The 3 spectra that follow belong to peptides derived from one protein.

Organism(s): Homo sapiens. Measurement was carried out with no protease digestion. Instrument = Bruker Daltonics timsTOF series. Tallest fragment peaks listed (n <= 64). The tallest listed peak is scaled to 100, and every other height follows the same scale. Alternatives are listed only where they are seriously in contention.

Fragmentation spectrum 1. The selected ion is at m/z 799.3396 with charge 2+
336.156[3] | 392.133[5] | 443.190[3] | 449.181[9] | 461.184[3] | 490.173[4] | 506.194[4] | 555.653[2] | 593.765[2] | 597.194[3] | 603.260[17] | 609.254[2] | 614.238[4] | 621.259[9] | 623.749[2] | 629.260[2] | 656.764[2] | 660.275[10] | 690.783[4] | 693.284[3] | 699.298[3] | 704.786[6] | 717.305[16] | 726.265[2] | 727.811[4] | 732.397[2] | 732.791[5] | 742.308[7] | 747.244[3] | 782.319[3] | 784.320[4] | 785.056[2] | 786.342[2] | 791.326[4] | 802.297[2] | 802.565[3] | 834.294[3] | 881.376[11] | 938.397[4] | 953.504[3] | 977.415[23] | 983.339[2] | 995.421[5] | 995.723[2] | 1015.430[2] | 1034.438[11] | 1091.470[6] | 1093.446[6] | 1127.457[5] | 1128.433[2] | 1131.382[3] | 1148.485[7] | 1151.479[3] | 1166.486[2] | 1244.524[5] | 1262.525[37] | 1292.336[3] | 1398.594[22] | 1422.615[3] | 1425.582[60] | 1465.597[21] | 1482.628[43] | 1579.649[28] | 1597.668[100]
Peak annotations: [(336.156, "y3 +YGP"), (621.259, "y7"), (784.320, "y8 +Y"), (881.376, "y9 +P"), (938.397, "y10 +G"), (995.421, "y11 +G"), (742.308, "y15^2+"), (603.260, "b6"), (660.275, "b7 +G"), (717.305, "b8 +G"), (977.415, "b10 +PY"), (1034.438, "b11 +G"), (1091.470, "b12 +G"), (1148.485, "b13 +G"), (1262.525, "b14 +N"), (1425.582, "b15 +Y"), (1482.628, "b16 +G"), (699.298, "b8-H2O"), (1244.524, "b14-H2O"), (704.786, "b15-NH3^2+"), (1465.597, "b16-NH3"), (732.791, "b16-H2O^2+"), (1597.668, "prec")]
Peptide call: GGSRNMGGPYGGGNYGP
Confidence: 99%

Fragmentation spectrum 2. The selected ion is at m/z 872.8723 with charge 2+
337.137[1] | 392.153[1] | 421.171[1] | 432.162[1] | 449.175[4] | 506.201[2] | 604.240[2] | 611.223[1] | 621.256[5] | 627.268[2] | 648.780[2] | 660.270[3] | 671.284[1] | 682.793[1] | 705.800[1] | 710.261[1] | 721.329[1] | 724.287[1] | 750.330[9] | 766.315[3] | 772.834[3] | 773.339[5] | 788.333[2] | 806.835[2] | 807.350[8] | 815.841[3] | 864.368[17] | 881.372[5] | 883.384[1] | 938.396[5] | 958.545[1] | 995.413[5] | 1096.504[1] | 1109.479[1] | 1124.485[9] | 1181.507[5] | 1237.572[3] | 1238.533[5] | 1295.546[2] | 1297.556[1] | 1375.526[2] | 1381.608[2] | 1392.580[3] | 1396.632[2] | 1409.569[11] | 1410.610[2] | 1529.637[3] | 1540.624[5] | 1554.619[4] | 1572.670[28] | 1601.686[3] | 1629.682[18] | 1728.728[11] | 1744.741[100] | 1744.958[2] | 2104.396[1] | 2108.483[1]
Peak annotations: [(621.256, "y7"), (881.372, "y9 +PY"), (938.396, "y10 +G"), (995.413, "y11 +G"), (1540.624, "y16"), (750.330, "b7"), (807.350, "b8 +G"), (864.368, "b9 +G"), (1124.485, "b11 +PY"), (1181.507, "b12 +G"), (1238.533, "b13 +G"), (1295.546, "b14 +G"), (1409.569, "b15 +N"), (1572.670, "b16 +Y"), (1629.682, "b17 +G"), (604.240, "y7-NH3"), (1392.580, "b15-NH3"), (1554.619, "b16-H2O"), (806.835, "b17-NH3^2+"), (1096.504, "a11"), (1381.608, "a15"), (1601.686, "a17"), (1744.741, "prec"), (392.153, "internal GGNY")]
Peptide call: FGGSRNMGGPYGGGNYGP
Confidence: 99%

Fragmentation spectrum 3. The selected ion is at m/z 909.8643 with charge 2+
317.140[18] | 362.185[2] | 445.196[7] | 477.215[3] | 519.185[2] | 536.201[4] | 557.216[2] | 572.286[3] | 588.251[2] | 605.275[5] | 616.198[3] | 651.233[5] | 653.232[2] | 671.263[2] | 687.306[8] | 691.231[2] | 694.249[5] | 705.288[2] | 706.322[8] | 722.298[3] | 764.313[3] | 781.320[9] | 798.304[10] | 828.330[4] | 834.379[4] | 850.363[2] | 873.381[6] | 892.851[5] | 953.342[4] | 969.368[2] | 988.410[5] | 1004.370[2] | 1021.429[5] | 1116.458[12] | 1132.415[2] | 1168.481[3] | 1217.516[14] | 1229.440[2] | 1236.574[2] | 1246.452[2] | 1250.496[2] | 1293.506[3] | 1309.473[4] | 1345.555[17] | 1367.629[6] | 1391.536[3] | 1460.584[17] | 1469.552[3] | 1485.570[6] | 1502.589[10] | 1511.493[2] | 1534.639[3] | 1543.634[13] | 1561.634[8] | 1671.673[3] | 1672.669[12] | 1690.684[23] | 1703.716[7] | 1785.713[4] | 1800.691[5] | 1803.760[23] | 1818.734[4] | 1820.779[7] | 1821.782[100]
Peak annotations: [(317.140, "y3 +PSN"), (445.196, "y4 +Q"), (687.306, "y6 +NQ"), (850.363, "y7 +Y"), (1021.429, "y9 +GN"), (1168.481, "y10 +F"), (536.201, "b5"), (651.233, "b6 +D"), (798.304, "b7 +F"), (969.368, "b9 +GN"), (1132.415, "b10 +Y"), (1246.452, "b11 +N"), (1502.589, "b13 +QQ"), (1004.370, "y9-NH3"), (1543.634, "y13-NH3"), (519.185, "b5-NH3"), (1229.440, "b11-NH3"), (1485.570, "b13-NH3"), (1818.734, "prec")]
Peptide call: SGNYNDFGNYNQQPSN
Confidence: 99%

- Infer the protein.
  Heterogeneous nuclear ribonucleoproteins A2/B1 (HNRNPA2B1, P22626).

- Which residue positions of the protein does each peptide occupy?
  SGNYNDFGNYNQQPSN (297-312), FGGSRNMGGPYGGGNYGP (321-338), GGSRNMGGPYGGGNYGP (322-338).

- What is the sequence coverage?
  10%, that is 34 of 353 residues.